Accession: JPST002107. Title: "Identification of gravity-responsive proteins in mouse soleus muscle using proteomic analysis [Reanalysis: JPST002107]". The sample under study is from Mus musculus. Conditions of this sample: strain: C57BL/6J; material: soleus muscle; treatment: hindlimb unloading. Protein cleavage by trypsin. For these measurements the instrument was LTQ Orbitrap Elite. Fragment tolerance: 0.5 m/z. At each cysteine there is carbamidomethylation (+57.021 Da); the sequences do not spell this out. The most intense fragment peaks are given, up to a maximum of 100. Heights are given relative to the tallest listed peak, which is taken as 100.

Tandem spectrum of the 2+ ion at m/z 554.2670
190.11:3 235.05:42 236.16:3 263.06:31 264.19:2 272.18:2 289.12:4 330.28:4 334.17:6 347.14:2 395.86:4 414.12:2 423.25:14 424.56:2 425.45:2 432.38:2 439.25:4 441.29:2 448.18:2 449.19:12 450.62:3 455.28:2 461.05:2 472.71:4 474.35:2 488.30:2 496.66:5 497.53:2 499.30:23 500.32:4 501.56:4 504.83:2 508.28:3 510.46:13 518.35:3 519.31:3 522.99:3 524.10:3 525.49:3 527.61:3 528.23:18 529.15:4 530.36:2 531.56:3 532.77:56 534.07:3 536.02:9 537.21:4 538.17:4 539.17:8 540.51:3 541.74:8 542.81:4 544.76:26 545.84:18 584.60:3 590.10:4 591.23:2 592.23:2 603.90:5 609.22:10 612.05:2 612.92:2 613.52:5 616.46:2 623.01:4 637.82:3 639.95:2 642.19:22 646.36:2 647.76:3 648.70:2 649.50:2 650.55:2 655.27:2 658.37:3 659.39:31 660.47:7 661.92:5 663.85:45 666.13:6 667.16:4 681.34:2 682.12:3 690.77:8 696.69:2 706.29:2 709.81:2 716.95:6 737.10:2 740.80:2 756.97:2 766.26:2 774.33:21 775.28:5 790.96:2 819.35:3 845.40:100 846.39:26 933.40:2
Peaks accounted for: a2 = 235.05, b2 = 263.06, y2 = 289.12, b3 = 334.17, y7 2+ = 423.25, b4 = 449.19, y4 = 499.30, y4 isotope = 500.32, b5 = 609.22, y5 = 659.39, y5 isotope = 660.47, b6 = 706.29, y6 = 774.33, y6 isotope = 775.28, b7 = 819.35, y7 = 845.40, y7 isotope = 846.39, b8 = 933.40
Assignment: YVADCPINR - high
PTMs: only the fixed ones; Monoisotopic mass: 1106.5179 Da; Protein: Nebulin (Neb, A0A571BF58); Position in protein: 6108-6116; Order not fixed by the main ion series: Y1-V2